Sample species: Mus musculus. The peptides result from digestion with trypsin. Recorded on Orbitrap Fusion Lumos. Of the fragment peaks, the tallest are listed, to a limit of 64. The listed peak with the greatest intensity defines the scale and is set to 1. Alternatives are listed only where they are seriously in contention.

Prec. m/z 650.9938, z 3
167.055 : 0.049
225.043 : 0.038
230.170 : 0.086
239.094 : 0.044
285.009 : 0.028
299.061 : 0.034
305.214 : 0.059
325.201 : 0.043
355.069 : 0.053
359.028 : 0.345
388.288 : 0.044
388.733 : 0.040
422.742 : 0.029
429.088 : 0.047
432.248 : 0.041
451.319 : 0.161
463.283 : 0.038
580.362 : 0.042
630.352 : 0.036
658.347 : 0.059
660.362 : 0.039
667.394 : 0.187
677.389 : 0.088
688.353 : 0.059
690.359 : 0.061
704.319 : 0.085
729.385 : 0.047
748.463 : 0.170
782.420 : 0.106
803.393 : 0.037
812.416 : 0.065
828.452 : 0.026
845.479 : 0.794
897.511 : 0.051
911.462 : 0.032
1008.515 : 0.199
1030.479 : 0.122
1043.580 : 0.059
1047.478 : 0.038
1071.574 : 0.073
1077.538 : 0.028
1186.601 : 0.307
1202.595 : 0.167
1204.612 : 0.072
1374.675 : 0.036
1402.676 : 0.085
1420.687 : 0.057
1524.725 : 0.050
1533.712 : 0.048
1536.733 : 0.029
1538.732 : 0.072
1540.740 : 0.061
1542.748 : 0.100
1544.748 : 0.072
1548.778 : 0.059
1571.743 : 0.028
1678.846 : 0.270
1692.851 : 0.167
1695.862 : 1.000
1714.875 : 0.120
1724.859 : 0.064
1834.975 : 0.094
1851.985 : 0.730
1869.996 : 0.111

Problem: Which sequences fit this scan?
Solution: [TMTpro]-RESVS[Phospho]PEDSEK[TMTpro]
Assignment confidence: 0.99

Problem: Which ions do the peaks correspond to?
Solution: 845.479 = b5-H3PO4 | 1186.601 = b8-H3PO4 | 1008.515 = y6 | 667.394 = y3 | 451.319 = y1 | 782.420 = y4 | 677.389 = b3 | 1402.676 = b10-H3PO4 | 1071.574 = b7-H3PO4 | 305.214 = intact tag | 580.362 = y2 | 388.733 = b4++ | 660.362 = b3-NH3 | 911.462 = y5 | 1077.538 = y7-H3PO4